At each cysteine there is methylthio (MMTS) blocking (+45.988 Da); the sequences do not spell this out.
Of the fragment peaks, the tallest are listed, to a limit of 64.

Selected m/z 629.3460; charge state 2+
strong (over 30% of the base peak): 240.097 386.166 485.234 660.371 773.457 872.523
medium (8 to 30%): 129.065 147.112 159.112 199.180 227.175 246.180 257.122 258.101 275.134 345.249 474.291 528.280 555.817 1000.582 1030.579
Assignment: [Acetyl]-SQQVLWEVVK
Posterior probability: 0.99
Theoretical neutral mass: 1256.6765 Da | Bonds covered: 8 of 9 | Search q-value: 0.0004 | Observed mass: 1256.677 Da | Order taken from the database: S1-Q2
Assigned peaks: y1 147.11, b2-H2O 240.10, y2 246.18, QQ internal 257.12, y3 345.25, b3 386.17, y4 474.29, b4 485.23, VLWE internal 528.28, y9-H2O++ 555.82, y5 660.37, y6 773.46, y7 872.52, y8 1000.58

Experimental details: Organism of origin: Paramecium triaurelia. Recorded for this sample: strain: 51; material: whole cells; time: about 1.5 h before onset of autogamy; extract: anti-FLAG immunoprecipitation. enzyme=trypsin. For these measurements the instrument was LTQ Orbitrap Elite.